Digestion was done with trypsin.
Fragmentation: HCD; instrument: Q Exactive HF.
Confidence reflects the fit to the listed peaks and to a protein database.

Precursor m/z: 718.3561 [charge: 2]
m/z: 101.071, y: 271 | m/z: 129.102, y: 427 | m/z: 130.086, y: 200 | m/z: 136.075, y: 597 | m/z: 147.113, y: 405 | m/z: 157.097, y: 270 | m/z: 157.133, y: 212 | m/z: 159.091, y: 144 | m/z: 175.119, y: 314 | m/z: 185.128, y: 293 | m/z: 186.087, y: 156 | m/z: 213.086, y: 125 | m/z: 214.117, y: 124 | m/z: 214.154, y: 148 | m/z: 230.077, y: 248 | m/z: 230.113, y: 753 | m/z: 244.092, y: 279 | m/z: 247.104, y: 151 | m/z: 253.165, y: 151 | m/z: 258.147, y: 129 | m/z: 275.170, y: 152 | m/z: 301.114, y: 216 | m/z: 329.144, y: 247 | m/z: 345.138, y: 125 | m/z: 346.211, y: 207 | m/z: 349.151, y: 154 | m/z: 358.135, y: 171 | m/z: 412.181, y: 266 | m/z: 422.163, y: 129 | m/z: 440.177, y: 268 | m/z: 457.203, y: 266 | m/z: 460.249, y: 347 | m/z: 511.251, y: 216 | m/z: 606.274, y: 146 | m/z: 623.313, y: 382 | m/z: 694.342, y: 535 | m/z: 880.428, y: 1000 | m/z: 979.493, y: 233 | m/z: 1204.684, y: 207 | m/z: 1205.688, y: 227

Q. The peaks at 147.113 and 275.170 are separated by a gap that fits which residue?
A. Gap of 128.057 observed, consistent with residue mass 128.059 for glutamine (Q).

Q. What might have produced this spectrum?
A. VGGDQVWAYNAQK
Match confidence: strong
Lower-ranked matches: none found

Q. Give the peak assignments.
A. 880.428: y7, 136.075: Y immonium, 694.342: y6, 129.102: a2, 147.113: y1, 623.313: y5, 460.249: y4, 244.092: internal-DQ, 101.071: Q immonium, 157.097: b2, 440.177: b5-NH3, 457.203: b5, 230.077: internal-GGD, 329.144: b4, 979.493: y8, 301.114: internal-GDQ, 346.211: y3, 130.086: y1-NH3, 358.135: internal-GGDQ, 186.087: internal-NA, 349.151: internal-AYN, 275.170: y2, 159.091: W immonium, 258.147: y2-NH3, 214.117: b3

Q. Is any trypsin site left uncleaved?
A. Zero missed sites.

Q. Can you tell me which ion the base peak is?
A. Ion y7 is the peak at m/z 880.428: the last 7 residues (WAYNAQK), charge 1+.

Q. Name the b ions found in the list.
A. b2, b3, b4 and b5.

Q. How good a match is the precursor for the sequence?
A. With a calculated m/z of 718.3519, the error comes to +5.9 ppm.